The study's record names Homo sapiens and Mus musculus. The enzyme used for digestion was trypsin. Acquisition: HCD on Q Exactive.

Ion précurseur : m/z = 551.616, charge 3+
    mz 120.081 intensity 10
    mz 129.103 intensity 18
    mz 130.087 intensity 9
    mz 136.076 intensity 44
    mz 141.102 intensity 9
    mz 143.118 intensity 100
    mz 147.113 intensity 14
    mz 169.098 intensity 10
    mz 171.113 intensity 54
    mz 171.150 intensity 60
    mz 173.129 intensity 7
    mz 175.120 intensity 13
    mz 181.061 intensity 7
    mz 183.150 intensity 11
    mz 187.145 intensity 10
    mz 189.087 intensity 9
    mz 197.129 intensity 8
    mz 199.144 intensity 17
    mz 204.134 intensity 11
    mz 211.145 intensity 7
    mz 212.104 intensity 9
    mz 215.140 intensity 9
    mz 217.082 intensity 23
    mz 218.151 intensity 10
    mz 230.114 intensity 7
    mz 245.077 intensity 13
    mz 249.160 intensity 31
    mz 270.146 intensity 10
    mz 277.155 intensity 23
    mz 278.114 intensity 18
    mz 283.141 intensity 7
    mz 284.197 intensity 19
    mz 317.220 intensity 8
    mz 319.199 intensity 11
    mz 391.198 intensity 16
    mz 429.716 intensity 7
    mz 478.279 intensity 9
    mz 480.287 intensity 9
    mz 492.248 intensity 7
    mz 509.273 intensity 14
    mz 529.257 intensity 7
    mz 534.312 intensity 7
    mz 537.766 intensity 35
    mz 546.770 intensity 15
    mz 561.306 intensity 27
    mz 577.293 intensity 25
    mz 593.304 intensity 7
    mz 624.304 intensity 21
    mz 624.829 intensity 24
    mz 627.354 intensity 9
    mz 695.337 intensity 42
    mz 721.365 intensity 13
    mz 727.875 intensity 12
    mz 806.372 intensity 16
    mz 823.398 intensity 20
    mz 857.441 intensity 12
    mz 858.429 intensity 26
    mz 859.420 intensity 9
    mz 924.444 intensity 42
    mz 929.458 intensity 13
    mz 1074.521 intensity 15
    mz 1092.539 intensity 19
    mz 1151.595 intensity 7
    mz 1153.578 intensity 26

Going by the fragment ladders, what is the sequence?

The precursor at m/z 551.616, charge 3+, has a neutral mass of 1651.826 Da.

The y-ion series, read from the C-terminus, with a start of 19.018 (water plus a proton):
y1 147.113: +128.095 = K
y2 218.151: +71.038 = A
y3 319.199: +101.048 = T
y4 509.273: +190.074 = W(+3.99)
y5 624.304: +115.031 = D
y6 695.337: +71.033 = A
y7 823.398: +128.061 = Q
y8 924.444: +101.046 = T
y10 1092.539: +168.095 = a gap that could be A + P
How far from the last y ion to MH+? 560.29 = an unassigned stretch

From a start of one proton (1.007), the b ions read from the N-terminal end:
b2 171.113: +170.106 = a gap that could be A + V, or G + L/I
b3 284.197: +113.084 = L/I
b5 561.306: +277.109 = a gap that could be N + Y

What the steps support is (170.106 Da)L(277.109 Da)(168.095 Da)TQADW(kyn)TAK; they leave the rest open. L stands for leucine or isoleucine, which have the same mass.

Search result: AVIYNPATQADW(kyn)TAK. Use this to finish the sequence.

Gap 170.106 -> AV (170.106)
Gap 277.109 -> YN (277.106)
Gap 168.095 -> PA (168.090)
The whole peptide comes to 1651.821 Da, against 1651.826 measured.

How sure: fairly high
Ion assignments:
129.103  y1-H2O
130.087  y1-NH3
136.076  Y immonium
141.102  internal PA-CO
143.118  a2
147.113  y1
169.098  internal PA
171.113  b2
212.104  internal NP
218.151  y2
230.114  internal TQ
249.160  internal IY-CO
270.146  internal PAT
277.155  internal IY
278.114  internal YN
283.141  internal NPA
284.197  b3
319.199  y3
391.198  internal IYN
492.248  y4-NH3
509.273  y4
537.766  y10-H2O(2+)
546.770  y10(2+)
561.306  b5
624.304  y5
695.337  y6
806.372  y7-NH3
823.398  y7
924.444  y8
1074.521  y10-H2O
1092.539  y10